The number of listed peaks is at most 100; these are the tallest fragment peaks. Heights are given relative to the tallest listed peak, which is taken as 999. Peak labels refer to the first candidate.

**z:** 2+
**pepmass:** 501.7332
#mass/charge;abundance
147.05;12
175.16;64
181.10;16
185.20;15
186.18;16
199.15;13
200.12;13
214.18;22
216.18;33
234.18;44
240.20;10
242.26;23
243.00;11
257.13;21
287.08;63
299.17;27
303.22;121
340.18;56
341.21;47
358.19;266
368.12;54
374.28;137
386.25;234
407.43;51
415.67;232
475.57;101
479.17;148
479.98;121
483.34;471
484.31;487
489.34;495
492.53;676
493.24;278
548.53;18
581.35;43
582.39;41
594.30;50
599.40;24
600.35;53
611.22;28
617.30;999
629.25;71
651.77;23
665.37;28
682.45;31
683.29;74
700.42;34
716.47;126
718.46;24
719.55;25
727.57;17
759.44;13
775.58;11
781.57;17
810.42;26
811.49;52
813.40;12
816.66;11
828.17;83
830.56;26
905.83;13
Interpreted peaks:
| m/z | ion |
|---|---|
| 175.16 | y1 +R |
| 303.22 | y2 +Q |
| 374.28 | y3 +A |
| 489.34 | y4 +D |
| 617.30 | y5 +Q |
| 716.47 | y6 +V |
| 830.56 | y7 +N |
| 415.67 | y7(2+) |
| 287.08 | b3 +GDN |
| 386.25 | b4 +V |
| 629.25 | b6 +QD |
| 700.42 | b7 +A |
| 599.40 | y5-18 |
| 600.35 | y5-17 |
| 368.12 | b4-18 |
| 611.22 | b6-18 |
| 682.45 | b7-18 |
| 683.29 | b7-17 |
| 810.42 | b8-18 |
| 811.49 | b8-17 |
| 358.19 | a4 |
| 492.53 | parent-18(2+) |
Peptide call: GDNVQDAQR
Probability: 99%
Molecular formula: C38H63N15O17 | Monoisotopic mass: 1001.4526 Da | Mass error: -0.8 ppm | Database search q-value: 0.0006 | Measured neutral mass: 1001.452 Da | Order not shown by the fragments: G1-D2

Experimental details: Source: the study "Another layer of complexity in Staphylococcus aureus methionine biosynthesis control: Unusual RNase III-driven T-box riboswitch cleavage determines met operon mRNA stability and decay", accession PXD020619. This one is from Staphylococcus aureus subsp. aureus str. Newman. Protein digestion was performed with trypsin. MS2 resolution: low (0.5 m/z tolerance).